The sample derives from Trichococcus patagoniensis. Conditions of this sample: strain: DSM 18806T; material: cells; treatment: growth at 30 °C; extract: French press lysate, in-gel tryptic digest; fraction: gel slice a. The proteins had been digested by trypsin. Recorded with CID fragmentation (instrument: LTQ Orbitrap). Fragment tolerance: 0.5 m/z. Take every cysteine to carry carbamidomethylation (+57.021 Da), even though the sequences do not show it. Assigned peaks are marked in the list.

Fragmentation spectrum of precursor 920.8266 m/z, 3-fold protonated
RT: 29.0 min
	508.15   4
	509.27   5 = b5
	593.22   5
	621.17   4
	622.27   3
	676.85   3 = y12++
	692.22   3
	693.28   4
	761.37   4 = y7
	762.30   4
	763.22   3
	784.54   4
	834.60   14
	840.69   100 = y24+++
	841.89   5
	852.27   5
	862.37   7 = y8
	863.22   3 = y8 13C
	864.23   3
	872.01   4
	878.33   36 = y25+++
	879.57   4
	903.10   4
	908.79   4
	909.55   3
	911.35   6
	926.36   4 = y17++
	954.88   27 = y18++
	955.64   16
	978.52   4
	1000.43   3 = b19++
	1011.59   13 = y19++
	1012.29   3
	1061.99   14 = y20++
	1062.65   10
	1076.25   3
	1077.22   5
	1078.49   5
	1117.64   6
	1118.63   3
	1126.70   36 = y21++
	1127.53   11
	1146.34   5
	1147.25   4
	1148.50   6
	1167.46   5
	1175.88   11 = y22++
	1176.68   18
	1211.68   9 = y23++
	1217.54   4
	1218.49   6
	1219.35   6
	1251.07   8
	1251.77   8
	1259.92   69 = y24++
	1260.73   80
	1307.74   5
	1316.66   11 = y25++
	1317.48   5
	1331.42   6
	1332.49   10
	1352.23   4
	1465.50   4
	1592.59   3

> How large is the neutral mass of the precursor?
The calculation (m/z − 1.00728) × 3 returns 2759.458 Da.

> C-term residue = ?
Lysine (K).

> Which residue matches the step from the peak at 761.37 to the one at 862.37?
The peaks are 101.00 apart, matching threonine (T) with residue mass 101.05.

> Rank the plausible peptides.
{"KLPAVETLGGTEVICSDKTGTLTQNK": "99%"}

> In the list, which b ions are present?
b5 and b19.

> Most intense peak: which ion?
The signal at m/z 840.69 is annotated y24+++: the last 24 residues (PAVETLGGTEVICSDKTGTLTQNK), charge 3+.